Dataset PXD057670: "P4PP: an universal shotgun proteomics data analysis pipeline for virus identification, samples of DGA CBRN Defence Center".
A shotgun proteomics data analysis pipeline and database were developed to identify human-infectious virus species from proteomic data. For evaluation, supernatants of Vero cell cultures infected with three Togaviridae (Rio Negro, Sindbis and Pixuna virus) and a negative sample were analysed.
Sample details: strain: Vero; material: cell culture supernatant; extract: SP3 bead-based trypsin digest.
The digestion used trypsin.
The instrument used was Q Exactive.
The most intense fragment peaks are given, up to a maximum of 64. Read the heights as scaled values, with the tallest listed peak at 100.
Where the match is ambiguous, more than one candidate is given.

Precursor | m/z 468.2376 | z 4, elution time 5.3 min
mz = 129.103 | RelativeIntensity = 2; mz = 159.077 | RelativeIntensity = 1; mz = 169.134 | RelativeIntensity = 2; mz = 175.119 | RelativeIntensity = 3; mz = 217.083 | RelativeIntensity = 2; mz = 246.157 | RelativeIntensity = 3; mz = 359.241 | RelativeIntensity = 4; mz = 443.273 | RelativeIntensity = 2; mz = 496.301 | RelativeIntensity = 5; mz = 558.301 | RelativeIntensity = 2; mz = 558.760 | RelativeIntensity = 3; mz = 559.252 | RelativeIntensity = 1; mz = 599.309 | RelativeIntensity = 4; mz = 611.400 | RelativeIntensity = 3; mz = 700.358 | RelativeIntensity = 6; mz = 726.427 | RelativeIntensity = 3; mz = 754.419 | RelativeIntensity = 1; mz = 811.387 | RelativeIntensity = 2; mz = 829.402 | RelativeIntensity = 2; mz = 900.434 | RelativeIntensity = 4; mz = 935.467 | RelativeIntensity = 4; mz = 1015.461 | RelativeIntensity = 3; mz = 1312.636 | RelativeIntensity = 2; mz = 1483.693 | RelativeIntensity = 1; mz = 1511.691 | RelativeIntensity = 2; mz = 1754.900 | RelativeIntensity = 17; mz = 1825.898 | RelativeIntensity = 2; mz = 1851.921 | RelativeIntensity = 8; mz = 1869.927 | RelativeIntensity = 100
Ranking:
- DGTRKPVTDAETCHLAR (more likely than not, 75%)
Fragment assignments:
mz = 129.103 | RelativeIntensity = 2 | label = ?; mz = 159.077 | RelativeIntensity = 1 | label = ?; mz = 169.134 | RelativeIntensity = 2 | label = ?; mz = 175.119 | RelativeIntensity = 3 | label = y1; mz = 217.083 | RelativeIntensity = 2 | label = ?; mz = 246.157 | RelativeIntensity = 3 | label = y2; mz = 359.241 | RelativeIntensity = 4 | label = y3; mz = 443.273 | RelativeIntensity = 2 | label = int(GTRK); mz = 496.301 | RelativeIntensity = 5 | label = y4; mz = 558.301 | RelativeIntensity = 2 | label = b5; mz = 558.760 | RelativeIntensity = 3 | label = y10++; mz = 559.252 | RelativeIntensity = 1 | label = ?; mz = 599.309 | RelativeIntensity = 4 | label = y5; mz = 611.400 | RelativeIntensity = 3 | label = ?; mz = 700.358 | RelativeIntensity = 6 | label = y6; mz = 726.427 | RelativeIntensity = 3 | label = a7; mz = 754.419 | RelativeIntensity = 1 | label = b7; mz = 811.387 | RelativeIntensity = 2 | label = y7-H2O; mz = 829.402 | RelativeIntensity = 2 | label = y7; mz = 900.434 | RelativeIntensity = 4 | label = y8; mz = 935.467 | RelativeIntensity = 4 | label = precursor++; mz = 1015.461 | RelativeIntensity = 3 | label = y9; mz = 1312.636 | RelativeIntensity = 2 | label = y12; mz = 1483.693 | RelativeIntensity = 1 | label = a14; mz = 1511.691 | RelativeIntensity = 2 | label = b14; mz = 1754.900 | RelativeIntensity = 17 | label = y16; mz = 1825.898 | RelativeIntensity = 2 | label = ?; mz = 1851.921 | RelativeIntensity = 8 | label = ?; mz = 1869.927 | RelativeIntensity = 100 | label = precursor